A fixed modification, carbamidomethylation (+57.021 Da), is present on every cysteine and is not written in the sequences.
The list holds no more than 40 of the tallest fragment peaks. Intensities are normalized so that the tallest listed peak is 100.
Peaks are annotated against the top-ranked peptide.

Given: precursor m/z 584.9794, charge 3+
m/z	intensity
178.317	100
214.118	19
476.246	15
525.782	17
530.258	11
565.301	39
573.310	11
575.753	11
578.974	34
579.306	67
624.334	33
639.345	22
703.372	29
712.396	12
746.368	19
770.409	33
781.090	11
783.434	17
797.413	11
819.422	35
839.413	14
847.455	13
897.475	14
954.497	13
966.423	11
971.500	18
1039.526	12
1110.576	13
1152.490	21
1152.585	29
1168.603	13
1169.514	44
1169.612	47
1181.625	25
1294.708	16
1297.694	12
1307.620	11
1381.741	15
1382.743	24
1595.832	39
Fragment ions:
- b2, 214.118
- y4, 476.246
- y11(2+), 565.301
- z5, 573.310
- precursor-H2O(3+), 578.974
- precursor-NH3(3+), 579.306
- b6, 624.334
- y6, 703.372
- c7, 712.396
- y15(2+), 770.409
- c8, 783.434
- z16(2+), 819.422
- c9, 897.475
- c10, 954.497
- z9, 971.500
- c12, 1181.625
- c13, 1294.708
- z13, 1297.694
- c14, 1381.741
- c14 13C, 1382.743
- c16, 1595.832
Ranked matches:
1. VNPEALAANGLNLSDVR: very high
PTMs: none; Elemental formula: C74H125N23O26; Calculated monoisotopic mass: 1751.9166 Da; Intensity explained: 55%; Bonds covered: 13 of 16; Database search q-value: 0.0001; Neutral mass: 1751.916 Da; Order not shown by the fragments: P3-E4, A5-L6, D15-V16

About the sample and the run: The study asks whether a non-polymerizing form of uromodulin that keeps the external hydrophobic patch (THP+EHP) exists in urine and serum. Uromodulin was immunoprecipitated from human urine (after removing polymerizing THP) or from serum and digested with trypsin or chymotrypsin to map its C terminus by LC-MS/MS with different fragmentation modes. Recorded for this sample: organism: Homo sapiens; method: Orbitrap Fusion Lumos, trypsin digest, EThcD. Protease: trypsin. The fragments were produced by EThcD.